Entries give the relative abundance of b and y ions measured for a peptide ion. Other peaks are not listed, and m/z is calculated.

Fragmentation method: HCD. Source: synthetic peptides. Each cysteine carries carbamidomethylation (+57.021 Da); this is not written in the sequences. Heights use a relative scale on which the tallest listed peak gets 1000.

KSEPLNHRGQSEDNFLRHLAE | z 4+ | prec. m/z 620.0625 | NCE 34
148.060 = 1000 [y1]
173.092 = 32 [b3²⁺]
216.134 = 136 [b2]
219.098 = 822 [y2]
313.174 = 17 [y5²⁺]
332.182 = 64 [y3]
345.177 = 251 [b3]
369.716 = 59 [y6²⁺]
383.204 = 17 [b10³⁺]
412.214 = 13 [b11³⁺]
442.230 = 16 [b4]
443.251 = 57 [y7²⁺]
455.229 = 15 [b12³⁺]
469.241 = 94 [y4]
481.762 = 30 [b8²⁺]
493.571 = 96 [b13³⁺]
500.272 = 125 [y8²⁺]
531.585 = 71 [b14³⁺]
555.314 = 23 [b5]
557.786 = 40 [y9²⁺]
574.302 = 27 [b10²⁺]
580.608 = 19 [b15³⁺]
603.631 = 13 [y15³⁺]
617.818 = 26 [b11²⁺]
618.303 = 33 [b16³⁺]
622.307 = 15 [y10²⁺]
625.342 = 278 [y5]
641.645 = 34 [y16³⁺]
669.357 = 50 [b6]
670.336 = 470 [b17³⁺]
679.340 = 30 [y17³⁺]
682.339 = 78 [b12²⁺]
711.691 = 688 [y18³⁺]
716.023 = 812 [b18³⁺]
738.426 = 295 [y6]
739.853 = 241 [b13²⁺]
753.717 = 133 [b19³⁺]
777.396 = 64 [b20³⁺]
783.716 = 150 [y20³⁺]
796.874 = 247 [b14²⁺]
836.414 = 33 [y14²⁺]
870.408 = 52 [b15²⁺]
885.494 = 78 [y7]
904.943 = 65 [y15²⁺]
926.950 = 27 [b16²⁺]
961.964 = 145 [y16²⁺]
999.537 = 65 [y8]
1005.001 = 60 [b17²⁺]
1018.506 = 84 [y17²⁺]
1067.033 = 228 [y18²⁺]
1114.564 = 36 [y9]

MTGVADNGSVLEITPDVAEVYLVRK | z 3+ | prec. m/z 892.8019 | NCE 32
147.113 = 47 [y1]
233.095 = 233 [b2]
290.117 = 167 [b3]
303.214 = 73 [y2]
389.185 = 62 [b4]
402.282 = 41 [y3]
460.222 = 44 [b5]
515.366 = 65 [y4]
538.827 = 48 [y9²⁺]
644.867 = 320 [y11²⁺]
678.430 = 207 [y5]
695.390 = 116 [y12²⁺]
777.498 = 175 [y6]
833.346 = 35 [b9]
872.996 = 56 [y15²⁺]
906.541 = 166 [y7]
932.414 = 95 [b10]
977.578 = 312 [y8]
1045.498 = 54 [b11]
1076.646 = 135 [y9]
1144.610 = 54 [y21²⁺]
1174.541 = 97 [b12]
1191.673 = 79 [y10]
1288.726 = 1000 [y11]
1389.774 = 310 [y12]
1502.858 = 119 [y13]
1631.900 = 83 [y14]
1744.984 = 57 [y15]

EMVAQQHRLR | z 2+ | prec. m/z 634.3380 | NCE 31
175.119 = 818 [y1]
261.090 = 598 [b2]
288.203 = 167 [y2]
360.159 = 239 [b3]
504.297 = 167 [y8²⁺]
569.817 = 1000 [y9²⁺]
980.473 = 136 [b8]
1093.557 = 205 [b9]

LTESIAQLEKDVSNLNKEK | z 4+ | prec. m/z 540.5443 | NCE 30
147.113 = 140 [y1]
215.139 = 645 [b2]
276.155 = 49 [y2]
373.214 = 55 [y6²⁺]
404.250 = 34 [y3]
416.730 = 98 [y7²⁺]
431.214 = 64 [b4]
466.264 = 139 [y8²⁺]
472.928 = 39 [y12³⁺]
518.293 = 245 [y4]
523.777 = 25 [y9²⁺]
539.293 = 237 [y14³⁺]
576.988 = 128 [y15³⁺]
587.825 = 84 [y10²⁺]
605.999 = 416 [y16³⁺]
631.377 = 110 [y5]
649.013 = 552 [y17³⁺]
652.346 = 209 [y11²⁺]
682.695 = 484 [y18³⁺]
708.888 = 434 [y12²⁺]
745.420 = 183 [y6]
764.896 = 182 [b14²⁺]
772.918 = 329 [y13²⁺]
808.436 = 1000 [y14²⁺]
832.452 = 257 [y7]
856.477 = 41 [b8]
864.978 = 240 [y15²⁺]
908.494 = 807 [y16²⁺]
931.521 = 38 [y8]
973.015 = 52 [y17²⁺]
1046.548 = 63 [y9]

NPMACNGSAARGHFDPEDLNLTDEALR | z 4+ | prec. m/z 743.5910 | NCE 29
175.119 = 204 [y1]
212.103 = 135 [b2]
288.203 = 48 [y2]
343.143 = 161 [b3]
352.682 = 28 [y6²⁺]
359.240 = 91 [y3]
409.224 = 45 [y7²⁺]
414.181 = 70 [b4]
488.283 = 199 [y4]
529.558 = 36 [b15³⁺]
603.310 = 510 [y5]
643.265 = 262 [b18³⁺]
680.960 = 97 [b19³⁺]
690.340 = 35 [y18³⁺]
693.349 = 92 [y12²⁺]
704.357 = 1000 [y6]
718.974 = 77 [b20³⁺]
793.833 = 270 [b15²⁺]
817.441 = 391 [y7]
920.754 = 48 [y25³⁺]
921.437 = 44 [y16²⁺]
931.484 = 330 [y8]
964.394 = 234 [b18²⁺]
1020.936 = 83 [b19²⁺]
1044.568 = 84 [y9]
1077.958 = 141 [b20²⁺]
1159.595 = 82 [y10]

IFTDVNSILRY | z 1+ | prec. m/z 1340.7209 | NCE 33
451.266 = 51 [y3]
477.234 = 81 [b4]
651.382 = 72 [y5]
765.425 = 76 [y6]
777.378 = 56 [b7]
864.494 = 1000 [y7]
979.521 = 57 [y8]
1080.568 = 58 [y9]
1159.647 = 105 [b10]

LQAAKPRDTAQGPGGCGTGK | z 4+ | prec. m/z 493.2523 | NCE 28
147.113 = 94 [y1]
204.134 = 152 [y2]
242.150 = 427 [b2]
294.171 = 218 [b8³⁺]
305.182 = 54 [y3]
313.187 = 127 [b3]
362.203 = 161 [y4]
367.169 = 1000 [y8²⁺]
384.224 = 66 [b4]
394.219 = 47 [b11³⁺]
395.679 = 222 [y9²⁺]
413.226 = 69 [b12³⁺]
491.277 = 57 [b9²⁺]
522.234 = 130 [y5]
526.796 = 302 [b10²⁺]
579.255 = 220 [y6]
590.825 = 177 [b11²⁺]
619.336 = 605 [b12²⁺]
636.277 = 935 [y7]
696.373 = 76 [b14²⁺]
724.884 = 55 [b15²⁺]
733.330 = 287 [y8]
790.351 = 182 [y9]